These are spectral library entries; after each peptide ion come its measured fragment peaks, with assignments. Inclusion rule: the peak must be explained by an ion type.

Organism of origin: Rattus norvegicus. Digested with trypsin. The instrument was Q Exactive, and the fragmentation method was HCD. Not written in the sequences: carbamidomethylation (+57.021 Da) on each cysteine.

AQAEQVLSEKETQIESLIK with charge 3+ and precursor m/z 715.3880
-----
147.1125;29% = y(1)
183.0765;59% = b(2)-NH3
185.1648;55% = internal-VL-CO
187.1441;13% = y(3)^2
200.1032;100% = b(2)
201.1233;11% = internal-LS
213.1602;17% = internal-VL
260.1965;21% = y(2)
271.1403;24% = b(3)
329.1454;32% = internal-QAE
428.2144;18% = internal-AEQV
460.3139;15% = y(4)
589.3516;11% = y(5)
759.4290;15% = y(13)^2
931.5524;14% = y(8)
937.5115;16% = y(16)^2
973.0280;45% = y(17)^2
1060.5966;23% = y(9)
1404.7520;22% = y(12)
-----
Confidence in the match: 99%

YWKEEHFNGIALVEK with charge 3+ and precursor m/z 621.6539
-----
147.1127;64% = y(1)
159.0914;48% = immonium W
258.1447;54% = y(2)-H2O
276.1552;41% = y(2)
322.1540;100% = a(2)
350.1485;44% = b(2)
375.2242;30% = y(3)
488.3035;15% = y(4)
559.3438;30% = y(5)
729.4459;24% = y(7)
757.4043;34% = y(13)^2
843.5062;26% = y(8)
873.3935;17% = b(6)
990.5562;24% = y(9)
1239.6437;16% = y(11)-NH3
-----
Confidence in the match: 99%

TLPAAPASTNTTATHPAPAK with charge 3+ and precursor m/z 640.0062
-----
147.1126;25% = y(1)
187.1442;100% = a(2)
215.1392;29% = b(2)
240.1340;83% = internal-PAA
311.1712;9% = internal-AAPA
315.2017;40% = y(3)
483.2934;40% = y(5)
620.3557;9% = y(6)
732.8725;16% = y(15)^2
792.4371;17% = y(8)
893.4808;17% = y(9)
994.5228;8% = y(10)
1108.5619;11% = y(11)
1296.6412;12% = y(13)
-----
Confidence in the match: 99%

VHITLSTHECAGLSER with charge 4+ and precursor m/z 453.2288
-----
158.0922;7% = y(1)-NH3
175.1190;41% = y(1)
187.1444;8% = internal-IT-CO
189.0871;7% = internal-ST
209.1405;8% = a(2)
215.1396;5% = internal-IT
217.0814;7% = internal-SE
237.1348;66% = b(2)
251.1495;5% = internal-HI
304.1623;15% = y(2)
350.2184;21% = b(3)
391.1926;100% = y(3)
451.2667;11% = b(4)
504.2760;21% = y(4)
509.7659;5% = b(9)^2
544.2792;6% = y(5)-NH3
561.2982;18% = y(5)
564.3484;5% = b(5)
589.7836;9% = b(10)^2
-----
Confidence in the match: 99%